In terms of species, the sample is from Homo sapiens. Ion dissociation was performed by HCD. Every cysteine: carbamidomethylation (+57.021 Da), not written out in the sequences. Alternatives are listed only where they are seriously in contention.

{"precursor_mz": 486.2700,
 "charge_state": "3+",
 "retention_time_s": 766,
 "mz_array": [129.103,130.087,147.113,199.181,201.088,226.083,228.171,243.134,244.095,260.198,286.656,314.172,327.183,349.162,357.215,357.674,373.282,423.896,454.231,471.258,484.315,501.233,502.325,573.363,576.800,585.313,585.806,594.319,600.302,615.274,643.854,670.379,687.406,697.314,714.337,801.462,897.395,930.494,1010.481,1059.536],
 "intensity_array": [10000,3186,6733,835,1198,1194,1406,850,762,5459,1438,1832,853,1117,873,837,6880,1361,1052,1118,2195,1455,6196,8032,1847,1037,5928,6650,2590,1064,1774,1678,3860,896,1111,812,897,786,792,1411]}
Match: [+42.0106]-KVKENENAELLK - highly likely
Precursor error: -3.5 ppm | Share of listed intensity explained: 82% | Bonds covered: 10 of 11 | Protein match: Coiled-coil domain-containing protein 92 (CCDC92, Q53HC0) | Residues: 96-107 | Organism: Homo sapiens | Neutral mass: 1455.788 Da
Matched peaks: 147.11 y1, 260.20 y2, 373.28 y3, 502.33 y4, 573.36 y5, 687.41 y6, 930.49 y8, 1059.54 y9, 594.32 y10++, 643.85 y11++, 129.10 y1-H2O, 130.09 y1-NH3, 484.32 y4-H2O, 670.38 y6-NH3, 585.31 y10-H2O++, 585.81 y10-NH3++, 201.09 int(AE), 226.08 int(EN-H2O), 228.17 int(VK), 243.13 int(EL), 244.10 int(EN), 314.17 int(AEL), 357.22 int(VKE), 471.26 int(VKEN), 501.23 int(KENE)